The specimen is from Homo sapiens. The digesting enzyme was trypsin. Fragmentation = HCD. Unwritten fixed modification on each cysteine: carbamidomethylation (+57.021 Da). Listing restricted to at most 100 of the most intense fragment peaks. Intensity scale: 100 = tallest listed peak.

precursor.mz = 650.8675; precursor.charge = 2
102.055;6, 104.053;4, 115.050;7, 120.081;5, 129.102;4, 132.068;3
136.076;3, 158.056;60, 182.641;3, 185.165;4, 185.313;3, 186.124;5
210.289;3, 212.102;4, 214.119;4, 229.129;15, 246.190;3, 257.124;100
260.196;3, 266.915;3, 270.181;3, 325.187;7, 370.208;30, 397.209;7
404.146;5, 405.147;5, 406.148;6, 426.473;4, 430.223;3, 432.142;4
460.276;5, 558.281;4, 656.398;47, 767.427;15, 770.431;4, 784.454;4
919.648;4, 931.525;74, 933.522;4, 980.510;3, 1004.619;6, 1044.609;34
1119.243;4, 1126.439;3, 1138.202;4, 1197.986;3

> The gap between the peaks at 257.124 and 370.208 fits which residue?
The gap is 113.084, which matches leucine or isoleucine (L/I), residue mass 113.084.

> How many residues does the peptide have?
Peptide length = 11 residues.

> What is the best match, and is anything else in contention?
[Carbamyl]-NVIFQPVAELK, 99%

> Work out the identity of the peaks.
y2: 260.196
y4: 460.276
y6: 656.398
y7: 784.454
y8: 931.525
y9: 1044.609
b1: 158.056
b2: 257.124
b3: 370.208
y1-H2O: 129.102
y7-NH3: 767.427
a2: 229.129
internal QPV: 325.187
internal PVAE: 397.209
immonium E: 102.055
immonium F: 120.081